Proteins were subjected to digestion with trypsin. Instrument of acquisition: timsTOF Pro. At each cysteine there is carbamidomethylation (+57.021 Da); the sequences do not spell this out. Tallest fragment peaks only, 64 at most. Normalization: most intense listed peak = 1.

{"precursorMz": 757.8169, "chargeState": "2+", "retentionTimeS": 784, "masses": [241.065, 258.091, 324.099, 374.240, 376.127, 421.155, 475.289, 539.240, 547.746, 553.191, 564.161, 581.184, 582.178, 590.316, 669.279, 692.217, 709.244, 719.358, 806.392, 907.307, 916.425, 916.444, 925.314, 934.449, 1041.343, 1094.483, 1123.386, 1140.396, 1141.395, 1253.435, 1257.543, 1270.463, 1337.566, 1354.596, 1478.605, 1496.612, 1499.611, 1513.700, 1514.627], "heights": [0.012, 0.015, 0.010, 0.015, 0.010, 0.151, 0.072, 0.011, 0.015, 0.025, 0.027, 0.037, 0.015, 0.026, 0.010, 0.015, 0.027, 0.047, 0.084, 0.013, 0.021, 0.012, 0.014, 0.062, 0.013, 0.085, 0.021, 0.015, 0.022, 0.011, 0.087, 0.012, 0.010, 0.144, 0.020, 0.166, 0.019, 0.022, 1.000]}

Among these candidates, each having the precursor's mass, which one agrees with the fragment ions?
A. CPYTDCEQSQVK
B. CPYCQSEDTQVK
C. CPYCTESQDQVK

Which one? B, CPYCQSEDTQVK.

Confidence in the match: confident, 99%
Ions assigned:
258.091 b2
324.099 int YC
374.240 y3
376.127 int CQS
421.155 b3
475.289 y4
547.746 y9++
553.191 a4
581.184 b4
590.316 y5
692.217 b5-NH3
709.244 b5
719.358 y6
806.392 y7
907.307 b7-H2O
916.444 y8-H2O
925.314 b7
934.449 y8
1094.483 y9
1123.386 b9-H2O
1141.395 b9
1257.543 y10
1337.566 y11-NH3
1354.596 y11
1514.627 p